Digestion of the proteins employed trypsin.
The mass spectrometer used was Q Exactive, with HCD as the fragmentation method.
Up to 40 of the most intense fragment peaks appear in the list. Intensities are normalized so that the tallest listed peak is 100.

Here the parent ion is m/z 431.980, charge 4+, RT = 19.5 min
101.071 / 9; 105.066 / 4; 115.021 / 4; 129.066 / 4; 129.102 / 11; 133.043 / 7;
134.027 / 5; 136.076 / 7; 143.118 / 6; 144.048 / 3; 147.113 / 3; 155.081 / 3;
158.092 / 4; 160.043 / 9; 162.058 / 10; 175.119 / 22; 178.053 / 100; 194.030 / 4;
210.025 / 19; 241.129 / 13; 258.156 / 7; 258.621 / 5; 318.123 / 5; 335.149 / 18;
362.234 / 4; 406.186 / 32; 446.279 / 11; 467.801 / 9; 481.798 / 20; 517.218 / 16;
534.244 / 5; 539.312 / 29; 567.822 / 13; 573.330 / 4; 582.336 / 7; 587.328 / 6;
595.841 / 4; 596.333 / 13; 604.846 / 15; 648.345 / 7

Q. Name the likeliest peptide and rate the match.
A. {"TRPVLRPAAN[+0.9840]GGQAC[+57.0215]R": "firm"}

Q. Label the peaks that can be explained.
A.
| m/z | ion |
|---|---|
| 101.071 | immonium Q |
| 133.043 | immonium C(cam) |
| 158.092 | y1-NH3 |
| 175.119 | y1 |
| 241.129 | b2-NH3 |
| 258.156 | b2 |
| 318.123 | y2-NH3 |
| 335.149 | y2 |
| 362.234 | b6++ |
| 406.186 | y3 |
| 446.279 | b8++ |
| 481.798 | b9++ |
| 517.218 | y4-NH3 |
| 534.244 | y4 |
| 539.312 | b10++ |
| 567.822 | b11++ |
| 587.328 | b12-H2O++ |
| 596.333 | b12++ |